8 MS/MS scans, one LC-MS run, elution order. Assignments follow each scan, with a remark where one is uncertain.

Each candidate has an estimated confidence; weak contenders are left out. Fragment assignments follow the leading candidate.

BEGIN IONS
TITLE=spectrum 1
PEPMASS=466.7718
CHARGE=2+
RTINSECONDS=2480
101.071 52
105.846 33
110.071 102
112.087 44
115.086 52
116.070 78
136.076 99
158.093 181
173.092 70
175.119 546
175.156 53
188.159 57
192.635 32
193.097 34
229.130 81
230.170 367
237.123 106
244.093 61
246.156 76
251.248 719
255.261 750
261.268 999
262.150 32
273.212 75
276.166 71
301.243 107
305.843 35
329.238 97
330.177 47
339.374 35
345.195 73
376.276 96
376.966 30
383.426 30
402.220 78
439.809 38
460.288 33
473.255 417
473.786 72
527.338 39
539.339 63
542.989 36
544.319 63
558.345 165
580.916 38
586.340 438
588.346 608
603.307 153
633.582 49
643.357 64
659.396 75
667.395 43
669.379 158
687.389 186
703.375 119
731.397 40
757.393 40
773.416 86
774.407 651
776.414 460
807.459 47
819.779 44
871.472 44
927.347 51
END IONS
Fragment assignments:
- 175.119: y1 +R
- 246.156: y2 +A
- 460.288: y4 +LT
- 588.346: y6 +GA
- 345.195: b1 +[TMT6plex]-D
- 402.220: b2 +G
- 473.255: b3 +A
- 586.340: b4 +L
- 687.389: b5 +T
- 158.093: y1-NH3
- 229.130: y2-NH3
- 330.177: y3-NH3
- 669.379: b5-H2O
- 558.345: a4
- 659.396: a5
- 112.087: imm R-NH3
- 230.170: whole tag
Possible peptides:
1) [TMT6plex]-DGALTAR	85%
2) another sequence or form	15%
Calculated monoisotopic mass: 931.5290 Da
Order taken from the database: none

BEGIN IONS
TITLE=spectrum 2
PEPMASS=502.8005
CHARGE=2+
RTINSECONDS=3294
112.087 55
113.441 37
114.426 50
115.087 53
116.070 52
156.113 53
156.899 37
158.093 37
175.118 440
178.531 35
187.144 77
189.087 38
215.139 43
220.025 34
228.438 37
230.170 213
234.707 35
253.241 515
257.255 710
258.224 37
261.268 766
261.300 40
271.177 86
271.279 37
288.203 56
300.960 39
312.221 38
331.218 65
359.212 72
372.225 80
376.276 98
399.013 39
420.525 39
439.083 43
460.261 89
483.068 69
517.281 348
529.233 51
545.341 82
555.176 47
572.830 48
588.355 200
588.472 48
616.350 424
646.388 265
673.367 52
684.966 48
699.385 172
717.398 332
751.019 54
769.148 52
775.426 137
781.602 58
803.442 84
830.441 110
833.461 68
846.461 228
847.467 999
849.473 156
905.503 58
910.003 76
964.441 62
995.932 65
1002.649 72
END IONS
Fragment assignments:
- 175.118: y1 +R
- 288.203: y2 +I
- 545.341: y5 +GVT
- 646.388: y6 +T
- 359.212: b1 +[TMT6plex]-E
- 460.261: b2 +T
- 517.281: b3 +G
- 616.350: b4 +V
- 717.398: b5 +T
- 158.093: y1-NH3
- 271.177: y2-NH3
- 372.225: y3-NH3
- 699.385: b5-H2O
- 331.218: a1
- 588.355: a4
- 112.087: imm R-NH3
- 230.170: whole tag
Possible peptides:
1) [TMT6plex]-ETGVTIR	80%
2) another sequence or form	20%

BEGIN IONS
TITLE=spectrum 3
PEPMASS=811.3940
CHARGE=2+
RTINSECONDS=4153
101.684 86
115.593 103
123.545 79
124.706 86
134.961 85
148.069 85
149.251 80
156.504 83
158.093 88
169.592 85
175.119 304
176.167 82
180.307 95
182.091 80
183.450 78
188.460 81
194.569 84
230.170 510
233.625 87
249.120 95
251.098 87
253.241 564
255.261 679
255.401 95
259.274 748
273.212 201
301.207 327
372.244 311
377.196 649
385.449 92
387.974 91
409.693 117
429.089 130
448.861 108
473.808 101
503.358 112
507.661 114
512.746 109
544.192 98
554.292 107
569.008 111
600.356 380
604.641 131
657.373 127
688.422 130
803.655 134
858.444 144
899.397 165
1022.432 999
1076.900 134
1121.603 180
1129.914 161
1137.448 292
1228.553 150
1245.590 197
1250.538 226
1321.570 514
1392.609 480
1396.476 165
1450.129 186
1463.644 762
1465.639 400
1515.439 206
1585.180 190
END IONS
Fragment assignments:
- 175.119: y1 +R
- 377.196: y3 +AM
- 1022.432: y11
- 1137.448: y12 +D
- 1250.538: y13 +L
- 1321.570: y14 +A
- 301.207: b1 +[TMT6plex]-A
- 372.244: b2 +A
- 600.356: b4 +LD
- 657.373: b5 +G
- 858.444: b7 +NS
- 1245.590: b12
- 158.093: y1-NH3
- 1228.553: b12-NH3
- 273.212: a1
- 230.170: whole tag
Possible peptides:
1) [TMT6plex]-AALDGNSGGSADAMR	99%
Calculated monoisotopic mass: 1620.7729 Da
Order taken from the database: N6-S7, G8-D12, A13-M14

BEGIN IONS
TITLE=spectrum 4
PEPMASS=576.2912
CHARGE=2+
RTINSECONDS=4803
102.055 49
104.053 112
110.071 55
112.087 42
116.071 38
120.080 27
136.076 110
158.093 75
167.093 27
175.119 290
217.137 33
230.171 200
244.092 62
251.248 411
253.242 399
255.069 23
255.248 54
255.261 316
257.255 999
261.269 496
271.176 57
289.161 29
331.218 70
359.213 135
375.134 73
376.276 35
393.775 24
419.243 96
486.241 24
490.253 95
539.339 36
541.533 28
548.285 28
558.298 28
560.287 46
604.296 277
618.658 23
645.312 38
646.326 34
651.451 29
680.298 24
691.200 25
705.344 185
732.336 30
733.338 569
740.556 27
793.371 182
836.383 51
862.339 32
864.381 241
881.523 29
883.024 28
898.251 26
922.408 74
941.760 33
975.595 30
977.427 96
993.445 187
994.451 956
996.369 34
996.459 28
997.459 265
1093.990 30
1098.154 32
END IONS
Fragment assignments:
- 175.119: y1 +R
- 419.243: y3 +MI
- 548.285: y4 +E
- 793.371: y6 +MN
- 359.213: b1 +[TMT6plex]-E
- 490.253: b2 +M
- 604.296: b3 +N
- 733.338: b4 +E
- 864.381: b5 +M
- 158.093: y1-NH3
- 271.176: y2-NH3
- 331.218: a1
- 705.344: a4
- 836.383: a5
- 375.134: internal-MNE
- 102.055: imm E
- 104.053: imm M
- 112.087: imm R-NH3
- 230.171: whole tag
Possible peptides:
1) [TMT6plex]-EMNEMIR	80%
2) another sequence or form	20%

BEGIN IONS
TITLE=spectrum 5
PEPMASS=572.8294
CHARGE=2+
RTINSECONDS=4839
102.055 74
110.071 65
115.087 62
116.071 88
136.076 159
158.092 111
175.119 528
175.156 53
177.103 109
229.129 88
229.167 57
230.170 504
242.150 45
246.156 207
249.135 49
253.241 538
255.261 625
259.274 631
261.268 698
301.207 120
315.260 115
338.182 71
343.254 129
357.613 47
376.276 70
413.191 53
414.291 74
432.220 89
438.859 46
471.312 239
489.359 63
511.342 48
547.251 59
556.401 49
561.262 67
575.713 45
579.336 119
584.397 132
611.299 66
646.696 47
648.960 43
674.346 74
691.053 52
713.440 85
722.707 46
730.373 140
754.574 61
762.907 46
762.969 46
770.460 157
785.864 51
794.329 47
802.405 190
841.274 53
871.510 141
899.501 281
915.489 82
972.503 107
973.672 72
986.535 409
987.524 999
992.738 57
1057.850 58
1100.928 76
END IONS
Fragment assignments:
- 175.119: y1 +R
- 246.156: y2 +A
- 432.220: y4 +GE
- 561.262: y5 +E
- 674.346: y6 +L
- 802.405: y7 +Q
- 343.254: b1 +[TMT6plex]-L
- 471.312: b2 +Q
- 584.397: b3 +L
- 713.440: b4 +E
- 770.460: b5 +G
- 899.501: b6 +E
- 158.092: y1-NH3
- 229.129: y2-NH3
- 315.260: a1
- 556.401: a3
- 871.510: a6
- 102.055: imm E
- 230.170: whole tag
Possible peptides:
1) [TMT6plex]-LQLEGEAR	99%
Calculated monoisotopic mass: 1143.6451 Da
Order taken from the database: none

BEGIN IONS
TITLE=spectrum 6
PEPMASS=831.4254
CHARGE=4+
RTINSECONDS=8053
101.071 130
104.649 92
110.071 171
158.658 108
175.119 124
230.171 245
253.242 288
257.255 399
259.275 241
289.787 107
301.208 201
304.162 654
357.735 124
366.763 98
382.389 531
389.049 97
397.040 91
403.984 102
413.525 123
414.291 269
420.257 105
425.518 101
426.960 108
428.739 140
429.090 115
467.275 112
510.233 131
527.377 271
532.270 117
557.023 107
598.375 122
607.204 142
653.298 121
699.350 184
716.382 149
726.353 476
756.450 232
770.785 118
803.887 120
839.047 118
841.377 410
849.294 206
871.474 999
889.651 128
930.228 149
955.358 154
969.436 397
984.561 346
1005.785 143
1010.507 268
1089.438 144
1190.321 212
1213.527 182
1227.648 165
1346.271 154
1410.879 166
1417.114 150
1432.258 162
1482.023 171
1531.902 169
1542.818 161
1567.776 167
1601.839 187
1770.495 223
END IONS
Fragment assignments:
- 175.119: y1 +R
- 304.162: y2 +E
- 532.270: y4 +LD
- 726.353: y6 +GH
- 301.208: b1 +[TMT6plex]-A
- 414.291: b2 +I
- 527.377: b3 +L
- 756.450: b5 +ND
- 871.474: b6 +D
- 984.561: b7 +I
- 1227.648: b9 +QD
- 716.382: internal-QDK[TMT6plex]D
- 101.071: imm Q
- 110.071: imm H
- 230.171: whole tag
Possible peptides:
1) [TMT6plex]-AILNDDIQDK[TMT6plex]DIANEDLQNGHLDER	90%
Calculated monoisotopic mass: 3321.6843 Da
Order taken from the database: N4-D5, Q8-D9, K10-N19, G20-H21, L22-D23

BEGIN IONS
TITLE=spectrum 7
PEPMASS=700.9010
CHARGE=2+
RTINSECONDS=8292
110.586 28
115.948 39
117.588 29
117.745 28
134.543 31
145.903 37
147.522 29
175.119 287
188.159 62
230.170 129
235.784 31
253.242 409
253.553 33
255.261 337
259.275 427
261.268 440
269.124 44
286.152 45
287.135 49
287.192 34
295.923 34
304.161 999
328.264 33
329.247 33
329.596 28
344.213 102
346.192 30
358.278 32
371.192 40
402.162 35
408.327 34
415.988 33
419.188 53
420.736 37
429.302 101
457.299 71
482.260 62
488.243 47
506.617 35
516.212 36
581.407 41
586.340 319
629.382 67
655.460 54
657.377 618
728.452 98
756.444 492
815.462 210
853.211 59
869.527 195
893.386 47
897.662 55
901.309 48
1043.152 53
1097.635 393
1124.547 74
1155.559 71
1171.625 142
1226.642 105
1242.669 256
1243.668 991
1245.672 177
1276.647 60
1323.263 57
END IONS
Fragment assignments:
- 175.119: y1 +R
- 304.161: y2 +E
- 419.188: y3 +D
- 815.462: y7
- 287.192: b1 +[TMT6plex]-G
- 344.213: b2 +G
- 457.299: b3 +L
- 586.340: b4 +E
- 657.377: b5 +A
- 756.444: b6 +V
- 869.527: b7 +L
- 1097.635: b9 +ID
- 286.152: y2-H2O
- 287.135: y2-NH3
- 402.162: y3-NH3
- 429.302: a3
- 629.382: a5
- 728.452: a6
- 371.192: internal-GLEA
- 230.170: whole tag
Possible peptides:
1) [TMT6plex]-GGLEAVLIDER	99%
Calculated monoisotopic mass: 1399.7874 Da
Order taken from the database: none

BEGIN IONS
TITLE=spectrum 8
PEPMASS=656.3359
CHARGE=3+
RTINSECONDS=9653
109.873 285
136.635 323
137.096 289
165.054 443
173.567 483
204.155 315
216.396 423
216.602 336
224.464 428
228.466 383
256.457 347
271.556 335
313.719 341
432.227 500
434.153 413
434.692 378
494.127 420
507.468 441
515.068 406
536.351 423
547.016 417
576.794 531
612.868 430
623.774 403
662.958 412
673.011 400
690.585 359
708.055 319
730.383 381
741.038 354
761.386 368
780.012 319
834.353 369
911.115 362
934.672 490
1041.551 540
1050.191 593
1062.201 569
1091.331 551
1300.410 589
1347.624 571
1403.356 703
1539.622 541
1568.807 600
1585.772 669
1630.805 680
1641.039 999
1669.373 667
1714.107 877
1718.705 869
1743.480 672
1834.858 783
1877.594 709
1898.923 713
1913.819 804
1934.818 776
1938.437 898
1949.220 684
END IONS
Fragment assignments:
- 730.383: y6
- 432.227: b2 +[TMT6plex]-DS
- 761.386: b5 +LES
Possible peptides:
1) [TMT6plex]-DSLESALYEVQEQAR	40%
2) another sequence or form	60%

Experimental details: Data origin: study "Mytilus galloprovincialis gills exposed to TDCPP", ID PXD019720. The sample was prepared from Mytilus galloprovincialis. Sample details: run type: fraction series; material: gills; mixed conditions: control, solvent control (acetone) and TDCPP 10 µg/L at 7 and 28 days; extract: high pH reversed-phase peptide fraction; fraction: fraction 2. Digestion was done with trypsin. The spectra were recorded on LTQ Orbitrap Elite.